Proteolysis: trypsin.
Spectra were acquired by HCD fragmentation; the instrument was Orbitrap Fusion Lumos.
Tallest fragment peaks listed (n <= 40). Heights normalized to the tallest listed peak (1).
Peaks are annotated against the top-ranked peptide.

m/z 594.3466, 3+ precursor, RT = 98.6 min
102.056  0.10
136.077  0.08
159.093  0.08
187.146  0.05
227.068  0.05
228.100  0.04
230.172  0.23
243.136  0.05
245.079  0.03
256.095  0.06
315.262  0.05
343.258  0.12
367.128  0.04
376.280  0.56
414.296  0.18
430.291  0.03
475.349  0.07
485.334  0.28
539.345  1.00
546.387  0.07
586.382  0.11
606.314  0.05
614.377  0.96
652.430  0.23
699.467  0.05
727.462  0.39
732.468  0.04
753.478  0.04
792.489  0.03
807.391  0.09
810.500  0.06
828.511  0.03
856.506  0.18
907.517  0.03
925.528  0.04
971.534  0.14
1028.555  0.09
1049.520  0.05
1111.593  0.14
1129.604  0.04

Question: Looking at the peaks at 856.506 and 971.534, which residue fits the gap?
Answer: A residue mass of 115.027, that of asparagine (N) with deamidation, matches the observed gap of 115.028.

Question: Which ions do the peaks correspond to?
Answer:
| m/z | ion |
|---|---|
| 376.280 | y1 |
| 539.345 | y2 |
| 652.430 | y3 |
| 753.478 | y4 |
| 810.500 | y5 |
| 925.528 | y6 |
| 343.258 | b1 |
| 414.296 | b2 |
| 485.334 | b3 |
| 614.377 | b4 |
| 727.462 | b5 |
| 856.506 | b6 |
| 971.534 | b7 |
| 1028.555 | b8 |
| 1129.604 | b9 |
| 792.489 | y5-H2O |
| 907.517 | y6-H2O |
| 1111.593 | b9-H2O |
| 315.262 | a1 |
| 586.382 | a4 |
| 699.467 | a5 |
| 828.511 | a6 |
| 227.068 | int. EN[+0.9840]-H2O |
| 243.136 | int. EL |
| 245.079 | int. EN[+0.9840] |
| 102.056 | Imm-E |
| 136.077 | Imm-Y |
| 230.172 | cleaved tag |

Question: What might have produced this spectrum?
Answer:
1. [+229.1629]-LAAELEN[+0.9840]GTLYK[+229.1629]: 99%

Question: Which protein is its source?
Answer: Rubrerythrin (Dhaf_0382, B8G1S6), residues 141 to 152.